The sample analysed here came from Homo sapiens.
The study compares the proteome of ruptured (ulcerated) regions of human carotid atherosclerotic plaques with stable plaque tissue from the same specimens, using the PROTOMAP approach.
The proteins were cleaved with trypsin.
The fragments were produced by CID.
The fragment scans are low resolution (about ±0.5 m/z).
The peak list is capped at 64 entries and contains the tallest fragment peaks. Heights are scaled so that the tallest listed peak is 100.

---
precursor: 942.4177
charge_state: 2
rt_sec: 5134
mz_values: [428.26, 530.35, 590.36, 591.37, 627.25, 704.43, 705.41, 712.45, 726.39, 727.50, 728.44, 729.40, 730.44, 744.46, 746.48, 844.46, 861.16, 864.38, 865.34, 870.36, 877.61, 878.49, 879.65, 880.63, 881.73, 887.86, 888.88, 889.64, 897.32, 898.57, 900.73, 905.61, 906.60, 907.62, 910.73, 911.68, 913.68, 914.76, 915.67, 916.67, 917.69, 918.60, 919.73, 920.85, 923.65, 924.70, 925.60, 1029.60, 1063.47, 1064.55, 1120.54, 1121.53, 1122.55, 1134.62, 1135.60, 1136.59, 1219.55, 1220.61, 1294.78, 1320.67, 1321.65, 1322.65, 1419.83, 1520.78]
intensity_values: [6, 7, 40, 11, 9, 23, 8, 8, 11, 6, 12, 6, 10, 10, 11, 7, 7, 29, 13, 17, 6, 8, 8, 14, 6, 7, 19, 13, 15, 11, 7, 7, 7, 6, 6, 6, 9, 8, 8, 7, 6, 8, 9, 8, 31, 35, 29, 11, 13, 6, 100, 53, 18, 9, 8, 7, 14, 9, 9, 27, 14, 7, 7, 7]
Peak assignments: y10 = 1120.54 | y10 M+1 = 1121.53 | y5 = 590.36 | y7 = 864.38 | y12 = 1320.67 | y6 = 704.43 | y11 = 1219.55 | y12 M+1 = 1321.65 | y7 M+1 = 865.34 | y9 = 1063.47 | y5 M+1 = 591.37 | b7-H2O = 746.48 | y11 M+1 = 1220.61 | b12 = 1294.78 | y6 M+1 = 705.41 | y14 = 1520.78 | y13 = 1419.83 | y9 M+1 = 1064.55
Top hit: SP[+15.9949]YTVTVGQAC[+57.0215]NPSAC[+57.0215]R
Certainty: likely